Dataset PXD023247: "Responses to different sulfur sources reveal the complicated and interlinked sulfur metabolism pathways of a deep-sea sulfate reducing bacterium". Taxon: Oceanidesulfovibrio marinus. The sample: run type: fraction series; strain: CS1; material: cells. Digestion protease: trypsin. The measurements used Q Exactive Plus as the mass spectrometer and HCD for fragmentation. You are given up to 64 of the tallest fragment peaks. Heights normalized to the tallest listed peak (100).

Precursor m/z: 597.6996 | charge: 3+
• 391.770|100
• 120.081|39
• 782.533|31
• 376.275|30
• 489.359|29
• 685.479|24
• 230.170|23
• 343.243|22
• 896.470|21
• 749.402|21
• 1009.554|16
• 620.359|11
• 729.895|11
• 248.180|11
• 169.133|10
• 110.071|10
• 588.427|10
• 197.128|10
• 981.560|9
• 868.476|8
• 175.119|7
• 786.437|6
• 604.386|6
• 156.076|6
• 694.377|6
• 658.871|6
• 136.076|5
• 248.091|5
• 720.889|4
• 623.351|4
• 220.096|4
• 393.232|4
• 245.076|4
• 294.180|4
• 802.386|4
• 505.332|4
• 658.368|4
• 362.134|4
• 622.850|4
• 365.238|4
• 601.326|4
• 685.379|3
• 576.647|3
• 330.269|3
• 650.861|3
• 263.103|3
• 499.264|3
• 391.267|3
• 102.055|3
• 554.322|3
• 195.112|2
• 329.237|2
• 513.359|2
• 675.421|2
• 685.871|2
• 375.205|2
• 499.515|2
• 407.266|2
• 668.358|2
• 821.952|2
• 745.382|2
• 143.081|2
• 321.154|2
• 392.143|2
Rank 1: K(tmt)FDEFLPPVIK(tmt) (confidence 98%)
PTMs: a TMT 6/10/11-plex tag on K1 and a TMT 6/10/11-plex tag on K11
Elemental formula: C82[13C]8H141N15[15N]2O20
Precursor mass error: +1.2 ppm
Matched intensity: 74%
Cleavages seen: 9 of 10
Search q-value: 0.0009
Protein's organism: Oceanidesulfovibrio marinus
Residues whose order the peaks leave open: K1-F2
Ion assignments: 391.770: y5++, 120.081: immonium F, 782.533: y5, 376.275: y1, 489.359: y2, 685.479: y4, 230.170: tag ion, 343.243: y4++, 896.470: b5, 749.402: b4, 1009.554: b6, 620.359: b3, 169.133: PV-CO internal, 588.427: y3, 197.128: PV internal, 981.560: a6, 868.476: a5, 245.076: DE internal, 294.180: PPV internal, 505.332: b2, 330.269: a1, 263.103: FD internal, 102.055: immonium E, 195.112: PP internal, 375.205: b4++, 407.266: LPPV internal, 392.143: FDE internal